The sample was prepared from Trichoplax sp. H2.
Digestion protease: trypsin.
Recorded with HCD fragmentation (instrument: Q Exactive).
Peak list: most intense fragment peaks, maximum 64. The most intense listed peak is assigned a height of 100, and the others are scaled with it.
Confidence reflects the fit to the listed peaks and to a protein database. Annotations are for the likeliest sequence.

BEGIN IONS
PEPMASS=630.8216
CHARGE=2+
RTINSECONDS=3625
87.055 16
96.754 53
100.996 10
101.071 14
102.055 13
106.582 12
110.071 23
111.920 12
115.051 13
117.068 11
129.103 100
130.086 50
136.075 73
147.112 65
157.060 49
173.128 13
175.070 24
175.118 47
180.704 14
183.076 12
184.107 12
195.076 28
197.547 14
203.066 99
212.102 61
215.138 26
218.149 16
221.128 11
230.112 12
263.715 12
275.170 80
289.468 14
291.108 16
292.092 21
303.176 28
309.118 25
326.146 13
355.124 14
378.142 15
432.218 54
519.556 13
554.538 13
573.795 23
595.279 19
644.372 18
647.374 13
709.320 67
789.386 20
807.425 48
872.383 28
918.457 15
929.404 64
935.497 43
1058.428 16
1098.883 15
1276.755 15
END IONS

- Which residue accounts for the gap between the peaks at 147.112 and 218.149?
  With a residue mass of 71.037, alanine (A) matches the gap of 71.037.

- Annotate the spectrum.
  y1-H2O: 129.103
y3: 275.170
Y immonium: 136.075
y1: 147.112
b2: 212.102
y1-NH3: 130.086
y7: 807.425
y8: 935.497
b2-NH3: 195.076
b3-NH3: 309.118
y10++: 573.795
y6: 644.372
a1: 87.055
y2: 218.149
y8-NH3: 918.457
Q immonium: 101.071
b3: 326.146
a2: 184.107

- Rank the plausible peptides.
  NPNQYQQLGAK
Chance of being right: 0.99

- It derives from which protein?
  AAA+ ATPase domain-containing protein (TRIADDRAFT_30182, B3S6M8, Trichoplax adhaerens), residues 318 to 328.

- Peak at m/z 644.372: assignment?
  The peak at m/z 644.372 belongs to y6, i.e. the last 6 residues (QQLGAK), charge 1+.